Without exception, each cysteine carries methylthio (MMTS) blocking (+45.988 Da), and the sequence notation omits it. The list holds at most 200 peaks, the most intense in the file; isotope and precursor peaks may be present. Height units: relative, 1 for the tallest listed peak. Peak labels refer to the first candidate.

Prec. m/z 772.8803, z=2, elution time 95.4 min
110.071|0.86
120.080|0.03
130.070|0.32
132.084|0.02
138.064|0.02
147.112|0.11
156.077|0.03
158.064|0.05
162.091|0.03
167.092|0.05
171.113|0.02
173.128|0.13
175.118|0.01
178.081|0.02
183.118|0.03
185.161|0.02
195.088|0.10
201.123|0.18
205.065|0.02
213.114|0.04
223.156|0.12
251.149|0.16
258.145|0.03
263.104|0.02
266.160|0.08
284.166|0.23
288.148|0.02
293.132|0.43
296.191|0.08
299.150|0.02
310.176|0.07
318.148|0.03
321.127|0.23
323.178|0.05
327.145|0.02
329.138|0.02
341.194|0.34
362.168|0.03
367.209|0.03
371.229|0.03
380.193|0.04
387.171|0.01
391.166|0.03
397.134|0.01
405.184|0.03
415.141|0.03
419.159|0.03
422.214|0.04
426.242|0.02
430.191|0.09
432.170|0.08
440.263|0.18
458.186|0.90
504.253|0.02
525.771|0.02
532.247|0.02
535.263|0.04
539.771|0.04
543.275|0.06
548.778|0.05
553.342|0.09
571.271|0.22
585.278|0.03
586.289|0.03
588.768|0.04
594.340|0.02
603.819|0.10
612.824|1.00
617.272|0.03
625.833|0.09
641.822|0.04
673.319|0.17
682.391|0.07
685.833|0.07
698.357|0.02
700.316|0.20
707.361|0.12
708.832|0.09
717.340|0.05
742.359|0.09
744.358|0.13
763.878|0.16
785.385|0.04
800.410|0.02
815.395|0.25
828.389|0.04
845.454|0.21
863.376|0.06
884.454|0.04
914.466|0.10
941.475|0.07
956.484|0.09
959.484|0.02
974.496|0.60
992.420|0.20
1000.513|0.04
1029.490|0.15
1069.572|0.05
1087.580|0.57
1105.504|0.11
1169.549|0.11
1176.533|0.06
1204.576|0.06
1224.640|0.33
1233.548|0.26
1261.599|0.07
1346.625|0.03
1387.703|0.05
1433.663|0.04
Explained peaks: 147.112 -> y1 +K, 341.194 -> y3 +GH, 440.263 -> y4 +V, 553.342 -> y5 +I, 682.391 -> y6 +E, 845.454 -> y7 +Y, 974.496 -> y8 +E, 1087.580 -> y9 +I, 1224.640 -> y10 +H, 612.824 -> y10²⁺, 1387.703 -> y11 +Y, 158.064 -> b1 +[Delta:H(2)C(2)]-M, 321.127 -> b2 +Y, 458.186 -> b3 +H, 571.271 -> b4 +I, 700.316 -> b5 +E, 863.376 -> b6 +Y, 992.420 -> b7 +E, 1105.504 -> b8 +I, 1204.576 -> b9 +V, 1261.599 -> b10 +G, 266.160 -> y2-H2O, 956.484 -> y8-H2O, 1069.572 -> y9-H2O, 603.819 -> y10-H2O²⁺, 130.070 -> a1, 293.132 -> a2, 430.191 -> a3, 543.275 -> a4, 763.878 -> parent-H2O²⁺, 167.092 -> int GH-CO, 195.088 -> int GH, 223.156 -> int HI-CO, 251.149 -> int HI, 380.193 -> int HIE, 110.071 -> Imm-H
Proposed sequence: [Delta:H(2)C(2)]-MYHIEYEIVGHK
Posterior probability: 90%
Modifications: an acetaldehyde adduct on the N-terminus
Calculated mass: 1543.7493 Da
Precursor mass error: -2.1 ppm
Bond coverage: 11 of 11
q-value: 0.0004
Taxon: Heligmosomoides polygyrus
Residues whose order the peaks leave open: none

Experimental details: Organism: Heligmosomoides polygyrus bakeri. The enzyme used for digestion was trypsin. Acquisition was done on LTQ Orbitrap Elite.